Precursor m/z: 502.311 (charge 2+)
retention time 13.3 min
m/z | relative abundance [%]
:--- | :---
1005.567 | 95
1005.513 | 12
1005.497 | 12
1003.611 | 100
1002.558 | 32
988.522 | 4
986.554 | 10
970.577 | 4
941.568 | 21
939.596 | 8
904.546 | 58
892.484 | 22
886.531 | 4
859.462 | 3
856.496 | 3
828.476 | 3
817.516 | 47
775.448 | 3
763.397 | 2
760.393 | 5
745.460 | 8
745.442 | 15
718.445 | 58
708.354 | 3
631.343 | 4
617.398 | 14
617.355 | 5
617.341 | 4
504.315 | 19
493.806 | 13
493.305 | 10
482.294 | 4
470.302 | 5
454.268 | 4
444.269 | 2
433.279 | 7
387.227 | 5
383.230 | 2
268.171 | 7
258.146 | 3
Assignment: VSVTLAGTKK
Estimated probability: 99%
Modified residues: none; Calculated monoisotopic mass: 1002.6073 Da; Cleavages seen: 6 of 9; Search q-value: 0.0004; Order taken from the database: G7-K10
Matched peaks: y_4 433.279; y_5 504.315; y_6 617.398; y_7 718.445; y_8 817.516; y_9 904.546; b_4 387.227; y_9-18 886.531; y_9-17^2+ 444.269; b_5-18 482.294; precursor-18^2+ 493.305; precursor 1003.611

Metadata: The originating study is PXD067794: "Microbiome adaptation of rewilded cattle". Source organism: Bos taurus. Protein cleavage by trypsin. For these measurements the instrument was timsTOF Pro.